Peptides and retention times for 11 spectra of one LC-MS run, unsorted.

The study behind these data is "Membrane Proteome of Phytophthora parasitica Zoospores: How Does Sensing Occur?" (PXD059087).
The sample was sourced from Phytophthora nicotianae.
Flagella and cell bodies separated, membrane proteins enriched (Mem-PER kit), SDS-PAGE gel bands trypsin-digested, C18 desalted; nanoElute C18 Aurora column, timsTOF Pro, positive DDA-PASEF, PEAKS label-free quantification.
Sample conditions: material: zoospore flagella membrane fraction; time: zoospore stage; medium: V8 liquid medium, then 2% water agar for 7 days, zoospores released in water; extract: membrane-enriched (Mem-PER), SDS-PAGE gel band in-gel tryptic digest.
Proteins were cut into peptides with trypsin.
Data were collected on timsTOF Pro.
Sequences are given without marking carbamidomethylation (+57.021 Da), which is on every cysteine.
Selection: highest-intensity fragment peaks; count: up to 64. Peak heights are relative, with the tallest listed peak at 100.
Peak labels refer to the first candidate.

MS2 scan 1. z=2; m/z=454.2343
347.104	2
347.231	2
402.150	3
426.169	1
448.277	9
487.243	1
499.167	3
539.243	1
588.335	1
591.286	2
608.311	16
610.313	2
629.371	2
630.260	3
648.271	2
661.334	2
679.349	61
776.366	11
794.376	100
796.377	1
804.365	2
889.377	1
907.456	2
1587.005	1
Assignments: 347.104 [int DAC] | 347.231 [y3] | 448.277 [y4] | 591.286 [y5-NH3] | 608.311 [y5] | 630.260 [b6-H2O] | 648.271 [b6] | 661.334 [y6-H2O] | 679.349 [y6] | 776.366 [y7-H2O] | 794.376 [y7] | 907.456 [prec]
Suggested sequence: LDACTSLK
Confidence in the match: 99%
Recorded at 11.4 min

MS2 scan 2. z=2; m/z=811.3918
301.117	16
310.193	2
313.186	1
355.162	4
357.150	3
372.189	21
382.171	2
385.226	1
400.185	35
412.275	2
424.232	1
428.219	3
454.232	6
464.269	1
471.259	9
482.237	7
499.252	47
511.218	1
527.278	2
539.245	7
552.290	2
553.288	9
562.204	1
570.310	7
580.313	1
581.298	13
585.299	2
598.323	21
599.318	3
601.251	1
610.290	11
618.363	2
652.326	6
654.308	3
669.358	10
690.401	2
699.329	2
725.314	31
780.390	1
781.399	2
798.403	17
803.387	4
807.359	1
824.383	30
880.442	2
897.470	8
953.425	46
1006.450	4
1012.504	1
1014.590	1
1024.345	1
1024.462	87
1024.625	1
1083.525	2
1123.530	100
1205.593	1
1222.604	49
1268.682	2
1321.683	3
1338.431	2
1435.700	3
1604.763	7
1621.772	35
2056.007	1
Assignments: 301.117 [b3] | 313.186 [int NVV] | 372.189 [a4] | 382.171 [b4-H2O] | 400.185 [b4] | 428.219 [int DNVV] | 471.259 [a5] | 499.252 [b5] | 539.245 [y4] | 580.313 [b6-H2O] | 581.298 [b6-NH3] | 598.323 [b6] | 610.290 [y5] | 652.326 [b7-NH3] | 669.358 [b7] | 725.314 [y6] | 780.390 [b8-H2O] | 798.403 [b8] | 807.359 [y7-NH3] | 824.383 [y7] | 880.442 [b9-NH3] | 897.470 [b9] | 953.425 [y8] | 1006.450 [y9-H2O] | 1012.504 [b10] | 1024.462 [y9] | 1083.525 [b11] | 1123.530 [y10] | 1222.604 [y11] | 1321.683 [y12] | 1435.700 [y13] | 1621.772 [prec]
Suggested sequence: ADNVVVAEVDADNYK
Confidence in the match: 99%
Recorded at 24.6 min

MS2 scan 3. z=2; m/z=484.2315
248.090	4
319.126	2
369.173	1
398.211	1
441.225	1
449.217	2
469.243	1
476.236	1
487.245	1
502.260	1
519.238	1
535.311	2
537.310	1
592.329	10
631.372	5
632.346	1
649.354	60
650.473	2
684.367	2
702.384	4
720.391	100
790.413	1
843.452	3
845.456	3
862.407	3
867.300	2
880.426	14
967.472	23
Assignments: 535.311 [y5] | 592.329 [y6] | 649.354 [y7] | 702.384 [y8-H2O] | 720.391 [y8] | 862.407 [y9-H2O] | 880.426 [y9]
Suggested sequence: SCAGGLSTSK
Confidence in the match: 99%
Recorded at 1.1 min

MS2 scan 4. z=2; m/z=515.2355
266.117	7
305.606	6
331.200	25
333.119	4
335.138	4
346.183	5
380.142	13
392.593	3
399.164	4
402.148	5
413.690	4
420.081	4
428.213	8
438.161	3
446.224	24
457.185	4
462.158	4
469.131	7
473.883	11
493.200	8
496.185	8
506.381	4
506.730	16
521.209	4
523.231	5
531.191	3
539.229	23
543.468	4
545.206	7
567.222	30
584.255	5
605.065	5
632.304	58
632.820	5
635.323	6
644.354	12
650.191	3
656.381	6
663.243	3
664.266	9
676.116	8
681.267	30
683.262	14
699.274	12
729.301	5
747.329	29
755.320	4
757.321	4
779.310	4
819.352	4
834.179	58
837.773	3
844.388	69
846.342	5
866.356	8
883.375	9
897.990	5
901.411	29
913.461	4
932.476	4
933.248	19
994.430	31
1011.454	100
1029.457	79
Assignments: 266.117 [b3-NH3] | 331.200 [y3] | 413.690 [y7-H2O²⁺] | 428.213 [y4-H2O] | 446.224 [y4] | 506.730 [prec-NH3²⁺] | 567.222 [b5-NH3] | 584.255 [b5] | 632.304 [y5] | 681.267 [b6-H2O] | 699.274 [b6] | 747.329 [y6] | 779.310 [b7-NH3] | 844.388 [y7] | 883.375 [b8] | 901.411 [y8]
Suggested sequence: QGPDWDPSK
Confidence in the match: 99%
Recorded at 12.9 min

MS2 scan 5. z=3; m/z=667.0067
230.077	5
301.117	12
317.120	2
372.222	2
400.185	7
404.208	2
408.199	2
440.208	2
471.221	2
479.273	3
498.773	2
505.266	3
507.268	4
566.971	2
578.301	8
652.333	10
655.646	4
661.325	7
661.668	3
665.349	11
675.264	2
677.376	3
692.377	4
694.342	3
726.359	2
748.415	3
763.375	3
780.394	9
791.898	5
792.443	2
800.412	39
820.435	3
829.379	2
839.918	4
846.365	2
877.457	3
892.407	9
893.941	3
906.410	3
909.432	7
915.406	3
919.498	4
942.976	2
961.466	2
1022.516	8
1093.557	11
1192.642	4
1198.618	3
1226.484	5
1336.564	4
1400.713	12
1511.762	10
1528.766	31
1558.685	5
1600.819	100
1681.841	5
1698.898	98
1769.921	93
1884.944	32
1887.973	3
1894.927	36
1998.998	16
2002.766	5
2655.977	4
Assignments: 230.077 [b2] | 301.117 [b3] | 400.185 [b4] | 404.208 [y3] | 408.199 [int AQAH] | 471.221 [b5] | 505.266 [y4] | 566.971 [y15³⁺] | 652.333 [y5] | 661.325 [prec-NH3³⁺] | 665.349 [y11²⁺] | 763.375 [y6-NH3] | 780.394 [y6] | 791.898 [y14-NH3²⁺] | 800.412 [y14²⁺] | 892.407 [y7-NH3] | 909.432 [y7] | 942.976 [y17²⁺] | 1022.516 [y8] | 1093.557 [y9] | 1192.642 [y10] | 1400.713 [y12] | 1511.762 [y13-NH3] | 1528.766 [y13] | 1681.841 [y15-NH3] | 1698.898 [y15] | 1769.921 [y16] | 1884.944 [y17] | 1998.998 [prec]
Suggested sequence: NDAVAQAHVALEQFTQEK
Confidence in the match: 99%
Recorded at 29.1 min

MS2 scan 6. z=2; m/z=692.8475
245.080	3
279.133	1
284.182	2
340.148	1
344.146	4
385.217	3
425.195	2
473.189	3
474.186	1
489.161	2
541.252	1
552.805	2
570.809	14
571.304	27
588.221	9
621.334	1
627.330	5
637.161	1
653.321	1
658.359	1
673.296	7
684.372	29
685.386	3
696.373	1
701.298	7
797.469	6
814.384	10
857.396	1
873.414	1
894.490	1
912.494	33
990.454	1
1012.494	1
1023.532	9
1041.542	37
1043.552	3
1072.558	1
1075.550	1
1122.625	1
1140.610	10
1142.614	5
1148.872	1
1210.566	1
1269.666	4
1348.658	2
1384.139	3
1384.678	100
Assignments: 245.080 [b2] | 344.146 [b3] | 385.217 [y3] | 425.195 [int WTH] | 473.189 [b4] | 570.809 [y9²⁺] | 571.304 [y4] | 588.221 [b5] | 701.298 [b6] | 797.469 [y6] | 814.384 [b7] | 894.490 [y7-H2O] | 912.494 [y7] | 1023.532 [y8-H2O] | 1041.542 [y8] | 1140.610 [y9] | 1269.666 [y10] | 1384.678 [prec]
Suggested sequence: DEVEDLLWTHK
Confidence in the match: 99%
Recorded at 30.2 min

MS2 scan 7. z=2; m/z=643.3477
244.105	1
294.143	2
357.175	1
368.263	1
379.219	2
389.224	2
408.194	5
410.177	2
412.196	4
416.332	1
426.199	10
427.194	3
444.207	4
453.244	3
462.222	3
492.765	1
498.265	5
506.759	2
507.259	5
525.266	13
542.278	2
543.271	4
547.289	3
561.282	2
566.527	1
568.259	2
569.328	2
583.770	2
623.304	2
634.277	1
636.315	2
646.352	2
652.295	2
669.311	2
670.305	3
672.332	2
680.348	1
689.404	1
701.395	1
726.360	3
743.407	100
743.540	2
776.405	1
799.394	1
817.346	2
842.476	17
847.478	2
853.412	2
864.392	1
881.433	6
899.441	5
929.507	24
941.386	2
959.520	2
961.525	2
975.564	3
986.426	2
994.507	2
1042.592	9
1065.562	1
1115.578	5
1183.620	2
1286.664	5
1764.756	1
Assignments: 357.175 [b3] | 426.199 [b4-H2O] | 444.207 [b4] | 525.266 [b5-H2O] | 543.271 [b5] | 547.289 [y5] | 623.304 [b6-NH3] | 646.352 [y6] | 743.407 [y7] | 842.476 [y8] | 929.507 [y9] | 1042.592 [y10]
Suggested sequence: ENLSVPVDSLGR
Confidence in the match: 99%
Recorded at 26.7 min

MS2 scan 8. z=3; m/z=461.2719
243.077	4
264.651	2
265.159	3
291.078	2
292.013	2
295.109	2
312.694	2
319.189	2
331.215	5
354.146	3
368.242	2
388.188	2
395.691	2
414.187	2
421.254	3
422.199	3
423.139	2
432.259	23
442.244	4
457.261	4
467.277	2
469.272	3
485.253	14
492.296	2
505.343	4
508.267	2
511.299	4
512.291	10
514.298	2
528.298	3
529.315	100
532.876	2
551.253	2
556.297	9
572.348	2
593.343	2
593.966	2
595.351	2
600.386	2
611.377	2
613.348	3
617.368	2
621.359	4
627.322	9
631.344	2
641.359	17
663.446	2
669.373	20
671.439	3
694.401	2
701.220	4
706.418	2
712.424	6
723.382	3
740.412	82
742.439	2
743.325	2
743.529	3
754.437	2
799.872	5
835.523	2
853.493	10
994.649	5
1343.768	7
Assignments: 265.159 [y5²⁺] | 312.694 [y6-H2O²⁺] | 331.215 [y3] | 432.259 [y4] | 457.261 [a4] | 485.253 [b4] | 511.299 [y5-H2O] | 512.291 [y5-NH3] | 528.298 [a5] | 529.315 [y5] | 556.297 [b5] | 595.351 [b12-H2O²⁺] | 669.373 [b6] | 740.412 [b7] | 853.493 [b8]
Suggested sequence: FTHVALALPTVGR
Confidence in the match: 99%
Recorded at 28.6 min

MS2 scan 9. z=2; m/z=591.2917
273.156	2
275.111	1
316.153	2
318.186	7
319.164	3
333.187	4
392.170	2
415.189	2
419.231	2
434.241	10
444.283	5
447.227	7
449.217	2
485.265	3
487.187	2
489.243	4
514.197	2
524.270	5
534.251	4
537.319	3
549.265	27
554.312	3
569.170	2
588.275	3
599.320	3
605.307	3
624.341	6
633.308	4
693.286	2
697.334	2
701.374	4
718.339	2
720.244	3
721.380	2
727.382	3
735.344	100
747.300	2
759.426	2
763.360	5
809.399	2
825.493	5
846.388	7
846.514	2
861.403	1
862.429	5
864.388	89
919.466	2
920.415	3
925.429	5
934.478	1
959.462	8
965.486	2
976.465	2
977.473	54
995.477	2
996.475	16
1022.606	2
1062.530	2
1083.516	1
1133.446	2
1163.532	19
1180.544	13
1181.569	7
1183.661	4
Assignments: 318.186 [b3] | 333.187 [y3] | 419.231 [a4] | 434.241 [y4] | 447.227 [b4] | 489.243 [y8²⁺] | 549.265 [y5] | 605.307 [a5] | 633.308 [b5] | 735.344 [y6] | 846.388 [y7-H2O] | 864.388 [y7] | 920.415 [b8] | 959.462 [y8-H2O] | 977.473 [y8] | 1181.569 [prec]
Suggested sequence: GFLEWDTASR
Confidence in the match: 90%
Recorded at 30.2 min

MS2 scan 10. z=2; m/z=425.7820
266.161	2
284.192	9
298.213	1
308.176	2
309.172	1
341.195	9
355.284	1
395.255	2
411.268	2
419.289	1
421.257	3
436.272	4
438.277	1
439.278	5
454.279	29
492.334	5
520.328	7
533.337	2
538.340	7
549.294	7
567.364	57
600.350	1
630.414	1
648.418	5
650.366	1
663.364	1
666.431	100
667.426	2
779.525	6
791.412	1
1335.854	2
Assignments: 266.161 [y2-H2O] | 341.195 [y3] | 421.257 [int LLGH] | 436.272 [y4-H2O] | 454.279 [y4] | 567.364 [y5] | 666.431 [y6] | 779.525 [y7]
Suggested sequence: ALVLLGHK
Confidence in the match: 99%
Recorded at 14.9 min

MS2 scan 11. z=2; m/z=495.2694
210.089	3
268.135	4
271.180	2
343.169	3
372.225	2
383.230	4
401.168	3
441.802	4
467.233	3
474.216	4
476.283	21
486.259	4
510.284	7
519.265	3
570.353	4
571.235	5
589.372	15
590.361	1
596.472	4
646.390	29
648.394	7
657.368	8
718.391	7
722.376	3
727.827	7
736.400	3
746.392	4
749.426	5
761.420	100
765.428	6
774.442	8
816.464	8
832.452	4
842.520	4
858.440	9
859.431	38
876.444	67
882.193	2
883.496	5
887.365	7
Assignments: 271.180 [y2-NH3] | 372.225 [y3-NH3] | 401.168 [b4] | 476.283 [y4] | 486.259 [prec-H2O²⁺] | 589.372 [y5] | 646.390 [y6] | 761.420 [y7] | 858.440 [y8-H2O] | 876.444 [y8]
Suggested sequence: LDDGLSTLR
Confidence in the match: 99%
Recorded at 20.4 min